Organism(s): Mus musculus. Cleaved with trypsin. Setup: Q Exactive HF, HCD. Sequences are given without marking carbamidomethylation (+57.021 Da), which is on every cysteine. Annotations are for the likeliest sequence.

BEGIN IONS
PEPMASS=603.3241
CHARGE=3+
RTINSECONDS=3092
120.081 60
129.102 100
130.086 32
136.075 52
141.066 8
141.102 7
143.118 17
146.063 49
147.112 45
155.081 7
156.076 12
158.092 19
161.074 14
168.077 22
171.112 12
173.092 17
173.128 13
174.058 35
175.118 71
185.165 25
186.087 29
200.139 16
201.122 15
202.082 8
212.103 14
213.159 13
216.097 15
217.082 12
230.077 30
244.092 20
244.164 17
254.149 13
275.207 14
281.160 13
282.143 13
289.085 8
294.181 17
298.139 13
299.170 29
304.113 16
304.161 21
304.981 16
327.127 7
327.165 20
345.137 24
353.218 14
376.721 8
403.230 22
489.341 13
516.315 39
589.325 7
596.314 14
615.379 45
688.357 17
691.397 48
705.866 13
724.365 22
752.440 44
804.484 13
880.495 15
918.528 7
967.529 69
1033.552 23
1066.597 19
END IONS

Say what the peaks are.
175.118,y1 +R
304.161,y2 +E
403.230,y3 +V
516.315,y4 +L
615.379,y5 +V
752.440,y6 +H
376.721,y6^2
880.495,y7 +Q
967.529,y8 +S
1066.597,y9 +V
705.866,y12^2 +TDQ
186.087,b2 +QG
299.170,b3 +L
589.325,y10-NH3^2
168.077,b2-H2O
281.160,b3-H2O
282.143,b3-NH3
724.365,b7-H2O
158.092,a2
327.127,int(TDQ-H2O)
345.137,int(TDQ)

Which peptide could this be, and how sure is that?
QGLVTDQVSQHVLVER
Reliability: 0.99
Not ruled out: n/a

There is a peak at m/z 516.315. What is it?
At m/z 516.315: y4, corresponding to the last 4 residues (LVER), charge 1+.

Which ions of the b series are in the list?
b2 and b3.

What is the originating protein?
Centromere protein T (Cenpt, Q3TJM4), residues 476 to 491.

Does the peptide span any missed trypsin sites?
None present.